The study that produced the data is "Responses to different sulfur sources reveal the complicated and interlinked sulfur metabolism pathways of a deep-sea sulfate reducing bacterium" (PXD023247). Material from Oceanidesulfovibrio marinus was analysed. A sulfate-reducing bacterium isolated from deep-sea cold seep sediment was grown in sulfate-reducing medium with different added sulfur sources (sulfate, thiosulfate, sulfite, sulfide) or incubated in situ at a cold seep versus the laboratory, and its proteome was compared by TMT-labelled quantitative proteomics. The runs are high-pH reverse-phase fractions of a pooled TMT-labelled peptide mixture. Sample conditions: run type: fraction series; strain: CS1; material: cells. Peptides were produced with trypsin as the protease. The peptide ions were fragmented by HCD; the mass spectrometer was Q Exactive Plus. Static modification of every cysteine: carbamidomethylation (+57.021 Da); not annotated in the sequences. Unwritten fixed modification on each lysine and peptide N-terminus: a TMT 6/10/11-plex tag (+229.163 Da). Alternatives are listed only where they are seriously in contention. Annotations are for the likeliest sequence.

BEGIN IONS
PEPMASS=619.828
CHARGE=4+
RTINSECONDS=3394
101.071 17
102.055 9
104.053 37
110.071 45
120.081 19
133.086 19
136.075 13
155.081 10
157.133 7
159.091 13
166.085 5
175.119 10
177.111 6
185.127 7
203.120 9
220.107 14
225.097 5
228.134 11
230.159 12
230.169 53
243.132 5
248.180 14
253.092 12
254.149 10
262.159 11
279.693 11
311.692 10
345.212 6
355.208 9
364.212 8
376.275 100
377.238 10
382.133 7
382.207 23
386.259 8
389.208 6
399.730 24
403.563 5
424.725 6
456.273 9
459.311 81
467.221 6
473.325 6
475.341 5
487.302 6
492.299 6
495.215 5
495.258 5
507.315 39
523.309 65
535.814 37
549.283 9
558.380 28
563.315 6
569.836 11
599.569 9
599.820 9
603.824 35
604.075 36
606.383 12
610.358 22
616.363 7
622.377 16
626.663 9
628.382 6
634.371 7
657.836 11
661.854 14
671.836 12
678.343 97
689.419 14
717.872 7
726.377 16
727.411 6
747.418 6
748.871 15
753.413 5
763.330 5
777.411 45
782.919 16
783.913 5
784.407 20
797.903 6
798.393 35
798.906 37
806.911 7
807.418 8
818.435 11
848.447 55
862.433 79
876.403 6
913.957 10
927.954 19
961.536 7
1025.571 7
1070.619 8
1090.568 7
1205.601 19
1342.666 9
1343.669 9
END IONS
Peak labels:
376.275,y1
523.309,y2
262.159,y2++
622.377,y3
311.692,y3++
753.413,y4
377.238,b1
563.315,b2
678.343,b3
777.411,b4
848.447,b5
961.536,b6
1090.568,b7
1205.601,b8
1342.666,b9
671.836,b9++
748.871,b11++
862.433,b13++
927.954,b14++
459.311,y2-CH4SO
230.159,y2-CH4SO++
558.380,y3-CH4SO
279.693,y3-CH4SO++
689.419,y4-CH4SO
1070.619,y8-CH4SO
603.824,p-CH4SO++++
155.081,int PG
157.133,int AL-CO
185.127,int AL
225.097,int DH-CO
228.134,int VQ
243.132,int LE
253.092,int DH
254.149,int PGV
382.133,int EDH
382.207,int PGVQ
495.215,int LEDH
101.071,imm(Q)
102.055,imm(E)
104.053,imm(M)
110.071,imm(H)
120.081,imm(F)
159.091,imm(W)
230.169,intact tag
604.075,p-CH4SO++++ iso1
1343.669,b9 iso1
Peptide candidates:
* FWDVALEDHPGVQMVM(ox)K (prob. 95%)
Molecular formula: C107[13C]8H176N24[15N]2O30S2 | Calculated mass: 2475.2696 Da | Backbone bonds with an ion: 14 of 16 | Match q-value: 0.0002 | Taxon: Oceanidesulfovibrio marinus | Precursor neutral mass: 2475.283 Da | Stretches of unproven order: P10-G11, V12-Q13